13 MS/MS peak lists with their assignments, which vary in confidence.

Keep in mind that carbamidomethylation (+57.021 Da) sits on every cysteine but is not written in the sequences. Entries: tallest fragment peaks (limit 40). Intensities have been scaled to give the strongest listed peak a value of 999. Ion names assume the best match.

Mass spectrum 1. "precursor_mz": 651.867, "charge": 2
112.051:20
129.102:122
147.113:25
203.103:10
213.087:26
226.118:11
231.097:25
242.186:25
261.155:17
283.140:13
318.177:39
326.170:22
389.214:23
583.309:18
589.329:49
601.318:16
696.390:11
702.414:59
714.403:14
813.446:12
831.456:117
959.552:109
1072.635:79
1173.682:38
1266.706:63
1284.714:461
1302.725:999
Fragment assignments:
147.113	y1 +K
831.456	y8
242.186	b2 +KI
129.102	y1-H2O
813.446	y8-H2O
583.309	b5-NH3
1302.725	precursor
Call: KITEQSDGLLAK
Certainty: 90%
Theoretical neutral mass: 1301.7191 Da | Explained intensity: 54% | Source protein: PTS system glucitol/sorbitol-specific EIIB component (srlE, P56580)

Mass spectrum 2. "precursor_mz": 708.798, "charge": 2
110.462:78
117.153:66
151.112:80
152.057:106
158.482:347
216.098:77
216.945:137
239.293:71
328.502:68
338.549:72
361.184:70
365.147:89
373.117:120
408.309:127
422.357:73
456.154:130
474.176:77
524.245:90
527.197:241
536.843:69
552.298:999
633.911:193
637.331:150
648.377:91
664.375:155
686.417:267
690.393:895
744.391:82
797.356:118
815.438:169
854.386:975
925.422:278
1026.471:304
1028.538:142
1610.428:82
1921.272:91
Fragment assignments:
361.184	y3 +RGE
524.245	y4 +Y
637.331	y5 +I
797.356	y6 +C
854.386	y7 +G
925.422	y8 +A
1026.471	y9 +T
373.117	b3-H2O
Call: ETCTAGCIYRGE
Certainty: 99%
Theoretical neutral mass: 1415.5810 Da | Explained intensity: 29%

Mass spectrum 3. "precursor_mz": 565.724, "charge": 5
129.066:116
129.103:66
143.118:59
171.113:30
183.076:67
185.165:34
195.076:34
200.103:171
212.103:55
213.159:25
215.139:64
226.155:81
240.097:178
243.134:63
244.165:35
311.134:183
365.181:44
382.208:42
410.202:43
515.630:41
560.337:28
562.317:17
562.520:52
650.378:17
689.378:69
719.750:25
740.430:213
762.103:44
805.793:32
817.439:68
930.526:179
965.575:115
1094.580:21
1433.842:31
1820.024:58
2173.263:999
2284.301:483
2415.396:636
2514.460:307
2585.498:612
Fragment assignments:
244.165	y2 +PK
740.430	y7
965.575	y9 +PK
1820.024	y17
2173.263	y20 +PKK
2415.396	y22 +IE
2514.460	y23 +V
2585.498	y24 +A
240.097	b2 +(pyro)-QQ
311.134	b3 +A
410.202	b4 +V
129.103	y1-H2O
226.155	y2-H2O
2284.301	y21-H2O
212.103	a2
382.208	a4
562.317	precursor-NH3⁵⁺
143.118	int(AV-CO)
171.113	int(AV)
185.165	int(VI-CO)
200.103	int(QA)
213.159	int(VI)
215.139	int(IE-CO)
243.134	int(IE)
562.520	precursor-NH3⁵⁺ isotope
Call: (pyro)-QQAVIEPKKPQATVKTEPKPVAQTPK
Certainty: 90%
Theoretical neutral mass: 2823.5858 Da | Explained intensity: 85% | Source protein: Cell division protein DamX (damX, Q8X826)

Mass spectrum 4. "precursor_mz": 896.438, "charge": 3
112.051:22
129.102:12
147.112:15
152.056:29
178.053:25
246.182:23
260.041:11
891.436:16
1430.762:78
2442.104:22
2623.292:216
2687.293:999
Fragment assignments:
147.112	y1 +K
246.182	y2 +V
1430.762	y13
2442.104	b21
129.102	y1-H2O
2687.293	precursor
Call: (pyro)-QLEQEQM(ox)KQDVPSFRPGDTVEVK
Certainty: 60%
Other contenders: anything else (prob. 40%)

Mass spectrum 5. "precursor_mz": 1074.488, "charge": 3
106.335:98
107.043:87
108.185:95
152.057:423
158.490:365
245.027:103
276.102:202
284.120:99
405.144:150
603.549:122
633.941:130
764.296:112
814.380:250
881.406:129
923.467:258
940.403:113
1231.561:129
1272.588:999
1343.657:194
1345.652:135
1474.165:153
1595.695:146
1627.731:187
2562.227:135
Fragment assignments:
923.467	y7
1272.588	y10 +SFD
1343.657	y11 +A
276.102	b2 +M(ox)Q
405.144	b3 +E
1595.695	b13
Call: M(ox)QEQLDAYKQSQEPDAASFDYICQALR
Certainty: 60%
Other contenders: anything else (prob. 40%)

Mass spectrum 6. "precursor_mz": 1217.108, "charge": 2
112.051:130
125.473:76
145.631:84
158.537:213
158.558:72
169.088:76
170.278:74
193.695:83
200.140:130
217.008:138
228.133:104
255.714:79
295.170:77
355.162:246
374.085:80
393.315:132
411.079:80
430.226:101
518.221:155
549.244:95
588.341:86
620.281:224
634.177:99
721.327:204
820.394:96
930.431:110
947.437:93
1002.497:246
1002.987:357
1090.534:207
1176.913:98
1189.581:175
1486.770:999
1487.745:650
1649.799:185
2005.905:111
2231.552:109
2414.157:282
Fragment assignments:
549.244	y4
620.281	y5 +A
721.327	y6 +T
820.394	y7 +V
1090.534	y10 +NGV
1189.581	y11 +V
1486.770	y14 +PLS
1649.799	y15 +Y
1002.497	y18²⁺ +PEQ
228.133	b2 +QV
430.226	b4 +TT
947.437	b8
930.431	b8-NH3
200.140	a2
355.162	int(PEQ)
518.221	int(PEQY)
Call: QVTTPEQYPLSVNGVVTACNQK
Certainty: 90%
Theoretical neutral mass: 2432.2006 Da | Explained intensity: 51% | Source protein: UPF0502 protein YceH (yceH, Q8X8M9)

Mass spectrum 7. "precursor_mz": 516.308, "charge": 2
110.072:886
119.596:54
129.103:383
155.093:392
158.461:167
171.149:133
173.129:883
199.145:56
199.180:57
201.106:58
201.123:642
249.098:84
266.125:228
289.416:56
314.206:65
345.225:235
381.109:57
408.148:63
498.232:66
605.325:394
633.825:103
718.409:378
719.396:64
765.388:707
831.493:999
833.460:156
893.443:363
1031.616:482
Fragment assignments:
605.325	y5
718.409	y6 +I
831.493	y7 +L
201.123	b2 +SI
314.206	b3 +L
129.103	y1-H2O
173.129	a2
1031.616	precursor
Call: SILIDKNTK
Certainty: 90%
Theoretical neutral mass: 1030.6023 Da | Explained intensity: 51% | Source protein: Succinate--CoA ligase [ADP-forming] subunit alpha (sucD, P0AGF1)

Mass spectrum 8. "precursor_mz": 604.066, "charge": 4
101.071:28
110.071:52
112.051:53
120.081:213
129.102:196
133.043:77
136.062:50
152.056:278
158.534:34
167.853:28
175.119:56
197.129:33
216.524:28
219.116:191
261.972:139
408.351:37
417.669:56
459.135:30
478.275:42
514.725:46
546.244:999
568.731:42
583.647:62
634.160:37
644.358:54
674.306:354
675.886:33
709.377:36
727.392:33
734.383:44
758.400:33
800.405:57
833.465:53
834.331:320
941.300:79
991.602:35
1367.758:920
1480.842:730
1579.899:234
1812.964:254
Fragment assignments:
175.119	y1 +R
546.244	y4 +PNC
674.306	y6 +GA
834.331	y7 +C
417.669	y7²⁺
1367.758	b13
1480.842	b14 +I
1579.899	b15 +V
133.043	imm(C(cam))
Call: VTKVNVGGDRLLDIVCGAPNCR
Certainty: 90%
Theoretical neutral mass: 2412.2366 Da | Explained intensity: 62% | Source protein: Phenylalanine--tRNA ligase beta subunit (pheT, Q8XE32)

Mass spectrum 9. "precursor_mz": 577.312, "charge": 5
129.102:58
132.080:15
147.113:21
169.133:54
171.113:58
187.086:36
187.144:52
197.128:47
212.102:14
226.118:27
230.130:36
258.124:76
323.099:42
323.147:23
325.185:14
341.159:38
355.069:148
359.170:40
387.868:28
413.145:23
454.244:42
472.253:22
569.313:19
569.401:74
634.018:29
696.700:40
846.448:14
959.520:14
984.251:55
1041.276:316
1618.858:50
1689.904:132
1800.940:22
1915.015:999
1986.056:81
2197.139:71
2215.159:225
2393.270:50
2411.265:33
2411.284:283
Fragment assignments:
1618.858	y14
1689.904	y15 +A
1915.015	y17 +PQ
1986.056	y18 +A
2215.159	y21 +GAT
2411.284	y23 +PV
258.124	b2 +AW
359.170	b3 +T
472.253	b4 +I
569.313	b5 +P
1800.940	y16-NH3
2197.139	y21-H2O
2393.270	y23-H2O
341.159	b3-H2O
454.244	b4-H2O
230.130	a2
169.133	int(PV-CO)
197.128	int(PV)
226.118	int(PQ)
325.185	int(PVGA)
Call: AWTIPVGATAPQAAGKIHTDFEKGFIR
Certainty: 90%
Theoretical neutral mass: 2881.5239 Da | Explained intensity: 68% | Source protein: Ribosome-binding ATPase YchF (ychF, P0ABU3)

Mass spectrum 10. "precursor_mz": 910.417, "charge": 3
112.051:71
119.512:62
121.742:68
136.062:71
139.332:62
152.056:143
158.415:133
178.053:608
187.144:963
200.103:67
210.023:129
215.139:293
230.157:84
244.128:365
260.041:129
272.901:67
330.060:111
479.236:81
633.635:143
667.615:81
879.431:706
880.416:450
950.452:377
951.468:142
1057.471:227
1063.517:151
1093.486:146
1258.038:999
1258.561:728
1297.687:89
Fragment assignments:
879.431	y8
950.452	y9 +A
1063.517	y10 +I
1057.471	y19²⁺
1258.038	y23²⁺
215.139	b2 +TL
187.144	a2
200.103	int(QA)
Call: TLSDQACQEMDSKATIAPANSEYAK
Certainty: 60%
Other contenders: anything else (prob. 40%)

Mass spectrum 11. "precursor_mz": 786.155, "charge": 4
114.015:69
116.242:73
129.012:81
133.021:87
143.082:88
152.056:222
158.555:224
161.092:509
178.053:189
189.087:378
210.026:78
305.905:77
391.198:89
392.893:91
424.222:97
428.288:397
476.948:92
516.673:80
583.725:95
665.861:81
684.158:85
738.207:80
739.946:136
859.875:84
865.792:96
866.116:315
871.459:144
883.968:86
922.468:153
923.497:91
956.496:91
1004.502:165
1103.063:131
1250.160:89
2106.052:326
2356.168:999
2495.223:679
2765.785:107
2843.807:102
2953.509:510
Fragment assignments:
424.222	y3 +NYK
2106.052	y20
865.792	y24³⁺
922.468	y26³⁺ +GL
2953.509	y28 +ST
189.087	b2 +TS
1103.063	b22²⁺
161.092	a2
391.198	int(VYQ)
Call: TSSTGLVYQVVEAGKGEAPKDSDTVVVNYK
Certainty: 60%
Other contenders: anything else (prob. 40%)

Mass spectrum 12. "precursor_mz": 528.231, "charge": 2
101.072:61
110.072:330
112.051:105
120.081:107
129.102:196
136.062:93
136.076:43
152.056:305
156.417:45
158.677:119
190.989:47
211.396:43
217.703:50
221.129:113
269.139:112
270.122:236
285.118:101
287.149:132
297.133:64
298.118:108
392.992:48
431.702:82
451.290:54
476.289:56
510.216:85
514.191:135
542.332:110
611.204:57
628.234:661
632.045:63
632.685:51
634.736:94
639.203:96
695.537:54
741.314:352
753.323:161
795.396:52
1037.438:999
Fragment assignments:
285.118	y2 +HE
514.191	y4 +ND
628.234	y5 +N
741.314	y6 +I
611.204	y5-NH3
297.133	b2-H2O
298.118	b2-NH3
753.323	b6-H2O
101.072	a1
287.149	a2
110.072	imm(H)
Call: QWINNDHE
Certainty: 99%
Theoretical neutral mass: 1054.4468 Da | Explained intensity: 38% | Source protein: Flagellar M-ring protein (fliF, P25798)

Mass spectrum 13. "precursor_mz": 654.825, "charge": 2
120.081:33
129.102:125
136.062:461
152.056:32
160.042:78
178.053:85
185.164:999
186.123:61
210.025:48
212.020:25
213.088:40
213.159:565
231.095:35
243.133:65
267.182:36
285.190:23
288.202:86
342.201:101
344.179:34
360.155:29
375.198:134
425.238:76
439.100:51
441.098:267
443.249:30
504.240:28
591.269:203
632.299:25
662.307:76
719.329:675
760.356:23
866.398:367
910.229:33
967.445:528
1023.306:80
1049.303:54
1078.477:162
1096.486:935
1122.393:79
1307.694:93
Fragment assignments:
375.198	y4
504.240	y5 +E
591.269	y6 +S
662.307	y7 +A
719.329	y8 +G
866.398	y9 +F
967.445	y10 +T
1096.486	y11 +E
213.159	b2 +VI
342.201	b3 +E
443.249	b4 +T
129.102	y1-H2O
1078.477	y11-H2O
425.238	b4-H2O
185.164	a2
213.088	int(ET-H2O)
231.095	int(ET)
243.133	int(IE)
344.179	int(IET)
120.081	imm(F)
Call: VIETFGASEGGNK
Certainty: 99%
Theoretical neutral mass: 1307.6357 Da | Explained intensity: 76% | Source protein: Murein hydrolase activator NlpD (nlpD, P0ADA3)

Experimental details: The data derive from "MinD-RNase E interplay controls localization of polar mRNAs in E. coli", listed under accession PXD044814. The sample was obtained from Escherichia coli. Minicells purified and lysed; anti-GFP pull-down of MS2-GFP-bound mRNA-protein complexes; on-bead trypsin digestion, C18 stage tips; nano-UPLC (Easy-nLC1000) 240-min gradient on Q Exactive Plus, HCD; MaxQuant/Perseus analysis. The enzyme used for digestion was trypsin. Acquisition was done on Q Exactive Plus. Processing: isotope clusters collapsed and converted to charge 1; other peaks left as measured.